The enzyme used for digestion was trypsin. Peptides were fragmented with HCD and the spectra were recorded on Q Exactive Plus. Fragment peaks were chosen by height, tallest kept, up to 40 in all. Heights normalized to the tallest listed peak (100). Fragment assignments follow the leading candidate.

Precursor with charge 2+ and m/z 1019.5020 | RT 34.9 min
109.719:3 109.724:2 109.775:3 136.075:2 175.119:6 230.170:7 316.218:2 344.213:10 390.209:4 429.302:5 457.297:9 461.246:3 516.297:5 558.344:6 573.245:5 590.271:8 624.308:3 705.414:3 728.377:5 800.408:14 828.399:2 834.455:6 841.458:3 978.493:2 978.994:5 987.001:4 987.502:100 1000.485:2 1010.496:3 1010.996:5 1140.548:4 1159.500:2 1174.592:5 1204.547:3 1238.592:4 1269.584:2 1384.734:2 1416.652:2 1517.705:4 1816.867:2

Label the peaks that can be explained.
175.12: y1 +R, 590.27: y5, 800.41: y7 +PL, 1000.49: y9 +AE, 1204.55: y11 +GM[Oxidation], 344.21: b1 +[TMT6plex]-N, 457.30: b2 +I, 558.34: b3 +T, 705.41: b4 +F, 834.46: b5 +E, 1238.59: b9, 573.25: y5-17, 1140.55: y11-64, 1269.58: y12-64, 1416.65: y13-64, 1517.71: y14-64, 1174.59: b9-64, 1384.73: b11-64, 316.22: a1, 429.30: a2, 987.50: precursor-64^2, 1010.50: precursor-18^2, 1011.00: precursor-17^2, 230.17: tag ion

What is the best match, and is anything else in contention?
[TMT6plex]-NITFEGM[Oxidation]AEPLPSC[Carbamidomethyl]AR
Reliability: confident, 99%

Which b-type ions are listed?
b1, b2, b3, b4, b5 and b9.

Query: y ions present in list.
y1, y5, y7, y9 and y11.

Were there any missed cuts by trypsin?
Zero.

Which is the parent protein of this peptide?
Exopolyphosphatase (DQK91_06970, A0A6P1ZKI2), residues 74 to 89.